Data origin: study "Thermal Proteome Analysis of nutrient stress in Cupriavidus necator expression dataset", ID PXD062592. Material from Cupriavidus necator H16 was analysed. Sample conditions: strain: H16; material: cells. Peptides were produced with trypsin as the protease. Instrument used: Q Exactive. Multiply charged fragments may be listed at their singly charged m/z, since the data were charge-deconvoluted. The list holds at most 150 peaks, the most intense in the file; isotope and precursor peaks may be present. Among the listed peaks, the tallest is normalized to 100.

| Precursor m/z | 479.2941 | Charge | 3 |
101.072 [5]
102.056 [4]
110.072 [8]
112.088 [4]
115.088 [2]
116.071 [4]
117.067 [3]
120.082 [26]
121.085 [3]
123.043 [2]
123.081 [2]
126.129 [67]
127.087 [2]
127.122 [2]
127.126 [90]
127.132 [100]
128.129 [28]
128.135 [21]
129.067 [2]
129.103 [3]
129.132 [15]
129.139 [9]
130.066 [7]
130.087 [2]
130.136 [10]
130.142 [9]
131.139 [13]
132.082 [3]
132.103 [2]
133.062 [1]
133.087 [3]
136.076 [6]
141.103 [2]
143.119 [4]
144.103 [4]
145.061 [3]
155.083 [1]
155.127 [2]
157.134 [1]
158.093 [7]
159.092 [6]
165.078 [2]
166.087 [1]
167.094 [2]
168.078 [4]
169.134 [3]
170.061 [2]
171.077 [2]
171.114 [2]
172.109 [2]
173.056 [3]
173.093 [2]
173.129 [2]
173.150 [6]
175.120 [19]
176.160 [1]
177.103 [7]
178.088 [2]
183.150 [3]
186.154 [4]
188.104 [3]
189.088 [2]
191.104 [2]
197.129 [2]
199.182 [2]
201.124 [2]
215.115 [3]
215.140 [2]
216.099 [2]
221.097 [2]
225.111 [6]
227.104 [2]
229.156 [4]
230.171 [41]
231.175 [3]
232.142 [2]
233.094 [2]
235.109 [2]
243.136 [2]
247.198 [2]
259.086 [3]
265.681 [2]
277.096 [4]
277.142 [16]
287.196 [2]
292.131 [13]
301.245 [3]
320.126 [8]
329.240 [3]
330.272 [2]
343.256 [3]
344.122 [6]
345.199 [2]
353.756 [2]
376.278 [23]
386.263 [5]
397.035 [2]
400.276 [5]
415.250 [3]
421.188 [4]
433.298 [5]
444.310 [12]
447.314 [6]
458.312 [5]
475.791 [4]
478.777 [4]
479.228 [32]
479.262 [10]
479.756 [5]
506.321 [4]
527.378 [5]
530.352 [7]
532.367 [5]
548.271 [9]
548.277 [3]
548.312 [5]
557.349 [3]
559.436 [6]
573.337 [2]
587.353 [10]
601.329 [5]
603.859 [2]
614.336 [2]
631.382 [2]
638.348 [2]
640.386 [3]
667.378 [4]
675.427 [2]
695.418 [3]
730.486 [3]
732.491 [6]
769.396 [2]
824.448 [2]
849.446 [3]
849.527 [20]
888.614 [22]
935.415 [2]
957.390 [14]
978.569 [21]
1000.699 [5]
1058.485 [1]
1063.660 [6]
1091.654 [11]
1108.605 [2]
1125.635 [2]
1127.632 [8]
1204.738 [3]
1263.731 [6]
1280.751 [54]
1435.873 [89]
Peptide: [TMT6plex]-K[TMT6plex]FDELIGR, very high
Chemical formula: C60[13C]8H112N14[15N]2O17; Theoretical neutral mass: 1434.8600 Da; Share of listed intensity explained: 54%; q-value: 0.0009; From protein: Glutamate synthase [NADPH] large chain (gltB1, Q0K672); Position in protein: 1246-1253; Neutral mass: 1434.860 Da
Peak assignments: 175.120 y1 | 232.142 y2 | 458.312 y4 | 587.353 y5 | 849.446 y7 | 849.527 b3 | 978.569 b4 | 1091.654 b5 | 1204.738 b6 | 631.382 b7^2 | 158.093 y1-17 | 215.115 y2-17 | 559.436 a1 | 1063.660 a5 | 1435.873 precursor | 102.056 imm(E) | 112.088 imm(R-17) | 120.082 imm(F) | 230.171 intact tag | 126.129 reporter | 127.122 reporter | 127.126 reporter | 127.132 reporter | 128.129 reporter | 128.135 reporter | 129.132 reporter | 129.139 reporter | 130.136 reporter | 130.142 reporter | 131.139 reporter | 121.085 imm(F) M+1 | 231.175 intact tag M+1